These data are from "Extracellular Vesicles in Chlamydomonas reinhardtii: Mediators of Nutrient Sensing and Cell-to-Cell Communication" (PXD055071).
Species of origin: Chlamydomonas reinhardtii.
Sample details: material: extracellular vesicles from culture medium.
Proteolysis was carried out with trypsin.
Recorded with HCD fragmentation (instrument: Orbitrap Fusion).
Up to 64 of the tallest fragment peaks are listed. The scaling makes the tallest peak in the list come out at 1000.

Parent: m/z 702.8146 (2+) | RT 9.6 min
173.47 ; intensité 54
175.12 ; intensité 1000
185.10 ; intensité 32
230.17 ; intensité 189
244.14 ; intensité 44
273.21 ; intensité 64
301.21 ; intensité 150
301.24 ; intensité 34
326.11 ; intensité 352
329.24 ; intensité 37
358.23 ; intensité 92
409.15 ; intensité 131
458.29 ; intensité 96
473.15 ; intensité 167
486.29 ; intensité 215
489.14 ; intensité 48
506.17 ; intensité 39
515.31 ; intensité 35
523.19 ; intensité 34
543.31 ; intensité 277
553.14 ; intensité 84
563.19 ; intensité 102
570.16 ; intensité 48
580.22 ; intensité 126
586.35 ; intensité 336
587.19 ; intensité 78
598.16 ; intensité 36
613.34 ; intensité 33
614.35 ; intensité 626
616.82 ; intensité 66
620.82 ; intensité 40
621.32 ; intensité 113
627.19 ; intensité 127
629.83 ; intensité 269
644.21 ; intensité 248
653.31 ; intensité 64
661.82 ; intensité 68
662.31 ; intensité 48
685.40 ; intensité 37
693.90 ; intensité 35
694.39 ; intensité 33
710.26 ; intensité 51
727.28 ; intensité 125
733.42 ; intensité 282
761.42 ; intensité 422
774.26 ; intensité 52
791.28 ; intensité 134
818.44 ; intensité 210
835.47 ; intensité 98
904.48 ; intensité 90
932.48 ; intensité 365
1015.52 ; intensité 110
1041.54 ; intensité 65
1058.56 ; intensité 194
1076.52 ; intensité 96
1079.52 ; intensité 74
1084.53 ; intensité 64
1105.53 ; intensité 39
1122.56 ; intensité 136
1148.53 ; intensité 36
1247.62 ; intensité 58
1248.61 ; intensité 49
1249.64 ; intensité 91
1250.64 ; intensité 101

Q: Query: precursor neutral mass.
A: Neutral mass = 2 × (m/z − 1.00728) = 1403.615 Da.

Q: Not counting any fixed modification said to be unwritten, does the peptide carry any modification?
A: Yes, this peptide has a TMT 6/10/11-plex tag on the N-terminus, oxidation on M9 and trioxidation on C10.

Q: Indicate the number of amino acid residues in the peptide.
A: Number of residues: 11.

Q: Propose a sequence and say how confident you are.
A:
1) [TMT6plex]-AGQGAFGNM[Oxidation]C[Trioxidation]R (90%)

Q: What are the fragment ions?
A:
y1	175.12
y2	326.11
y3	473.15
y4	587.19
y5	644.21
y6	791.28
b1	301.21
b2	358.23
b3	486.29
b4	543.31
b5	614.35
b6	761.42
b7	818.44
b8	932.48
b9	1079.52
y3-CH4SO	409.15
y4-CH4SO	523.19
y4-NH3	570.16
y5-CH4SO	580.22
y5-NH3	627.19
y6-CH4SO	727.28
y6-NH3	774.26
b9-CH4SO	1015.52
a1	273.21
a3	458.29
a4	515.31
a5	586.35
a6	733.42
a8	904.48
intact tag	230.17

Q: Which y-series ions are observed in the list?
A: y1, y2, y3, y4, y5 and y6.

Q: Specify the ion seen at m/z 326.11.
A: Identity of m/z 326.11: y2 - the last 2 residues (CR), charge 1+.

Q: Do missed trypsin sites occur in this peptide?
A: Zero.